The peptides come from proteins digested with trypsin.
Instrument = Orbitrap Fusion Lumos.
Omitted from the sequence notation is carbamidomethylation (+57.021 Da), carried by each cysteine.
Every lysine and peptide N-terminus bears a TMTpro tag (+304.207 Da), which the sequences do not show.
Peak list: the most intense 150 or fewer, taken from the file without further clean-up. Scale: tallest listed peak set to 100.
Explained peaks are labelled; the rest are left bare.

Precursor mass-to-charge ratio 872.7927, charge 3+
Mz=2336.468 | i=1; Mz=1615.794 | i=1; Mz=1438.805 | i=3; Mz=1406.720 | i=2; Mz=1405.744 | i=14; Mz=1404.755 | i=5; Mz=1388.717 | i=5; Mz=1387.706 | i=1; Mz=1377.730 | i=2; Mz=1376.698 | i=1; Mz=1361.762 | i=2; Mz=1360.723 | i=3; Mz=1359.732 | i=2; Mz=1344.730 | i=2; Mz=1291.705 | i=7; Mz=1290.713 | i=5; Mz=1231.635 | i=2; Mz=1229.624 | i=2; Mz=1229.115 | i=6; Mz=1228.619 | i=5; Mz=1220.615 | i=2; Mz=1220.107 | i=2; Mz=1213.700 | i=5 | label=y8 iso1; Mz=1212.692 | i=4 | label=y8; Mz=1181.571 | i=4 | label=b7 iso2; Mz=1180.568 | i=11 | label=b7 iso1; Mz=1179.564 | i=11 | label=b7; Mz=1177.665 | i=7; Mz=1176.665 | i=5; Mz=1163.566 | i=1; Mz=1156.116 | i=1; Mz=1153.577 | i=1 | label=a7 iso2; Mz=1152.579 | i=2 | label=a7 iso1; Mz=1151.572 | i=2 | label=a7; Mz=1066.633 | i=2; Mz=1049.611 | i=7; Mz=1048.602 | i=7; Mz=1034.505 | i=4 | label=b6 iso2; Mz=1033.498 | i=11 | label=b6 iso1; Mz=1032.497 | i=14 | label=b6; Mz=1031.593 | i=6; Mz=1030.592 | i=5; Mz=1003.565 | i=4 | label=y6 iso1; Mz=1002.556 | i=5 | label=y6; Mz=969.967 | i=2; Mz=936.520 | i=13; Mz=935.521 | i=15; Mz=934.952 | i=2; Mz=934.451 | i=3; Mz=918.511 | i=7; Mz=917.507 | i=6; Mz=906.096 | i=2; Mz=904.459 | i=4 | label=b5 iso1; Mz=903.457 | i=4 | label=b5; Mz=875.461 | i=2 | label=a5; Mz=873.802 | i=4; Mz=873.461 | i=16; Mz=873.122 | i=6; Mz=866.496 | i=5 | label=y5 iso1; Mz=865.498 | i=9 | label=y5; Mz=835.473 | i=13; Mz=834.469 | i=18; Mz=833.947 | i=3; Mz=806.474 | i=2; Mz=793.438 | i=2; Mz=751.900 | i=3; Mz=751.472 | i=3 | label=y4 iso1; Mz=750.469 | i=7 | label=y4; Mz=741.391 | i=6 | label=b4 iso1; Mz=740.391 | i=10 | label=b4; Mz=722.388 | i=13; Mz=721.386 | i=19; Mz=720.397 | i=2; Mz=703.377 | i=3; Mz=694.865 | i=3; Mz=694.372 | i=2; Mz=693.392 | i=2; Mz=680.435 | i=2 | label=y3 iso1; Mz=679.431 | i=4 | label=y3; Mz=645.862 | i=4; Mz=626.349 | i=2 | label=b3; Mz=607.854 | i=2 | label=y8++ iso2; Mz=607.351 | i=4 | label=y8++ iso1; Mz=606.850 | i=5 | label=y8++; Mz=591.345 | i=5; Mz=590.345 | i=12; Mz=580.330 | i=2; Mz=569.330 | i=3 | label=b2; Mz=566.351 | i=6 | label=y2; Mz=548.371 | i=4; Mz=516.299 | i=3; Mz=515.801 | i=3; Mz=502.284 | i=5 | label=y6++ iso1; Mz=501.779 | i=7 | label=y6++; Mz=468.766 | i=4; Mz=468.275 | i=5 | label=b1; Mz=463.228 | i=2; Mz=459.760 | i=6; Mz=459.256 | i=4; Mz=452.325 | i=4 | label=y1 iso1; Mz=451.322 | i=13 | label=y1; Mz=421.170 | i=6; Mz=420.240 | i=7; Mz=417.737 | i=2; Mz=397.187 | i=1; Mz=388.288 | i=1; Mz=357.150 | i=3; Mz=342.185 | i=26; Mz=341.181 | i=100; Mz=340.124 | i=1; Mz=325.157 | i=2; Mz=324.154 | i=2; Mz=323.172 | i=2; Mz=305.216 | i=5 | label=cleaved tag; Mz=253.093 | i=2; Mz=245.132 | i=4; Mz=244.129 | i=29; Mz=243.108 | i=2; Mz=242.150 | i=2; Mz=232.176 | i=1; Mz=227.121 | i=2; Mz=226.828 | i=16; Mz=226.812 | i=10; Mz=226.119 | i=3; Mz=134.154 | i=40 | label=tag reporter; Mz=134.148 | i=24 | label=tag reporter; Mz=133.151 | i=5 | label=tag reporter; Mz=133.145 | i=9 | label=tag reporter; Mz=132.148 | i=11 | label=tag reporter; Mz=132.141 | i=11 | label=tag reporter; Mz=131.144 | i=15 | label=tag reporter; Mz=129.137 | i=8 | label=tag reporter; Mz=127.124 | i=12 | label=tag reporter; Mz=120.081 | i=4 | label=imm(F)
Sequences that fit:
  YTGNYEFPQPLHDALDK (prob. 99%)
Calculated monoisotopic mass: 2615.3517 Da; Precursor error: +1.7 ppm; Matched intensity: 38%; Specificity: one end was not made by the enzyme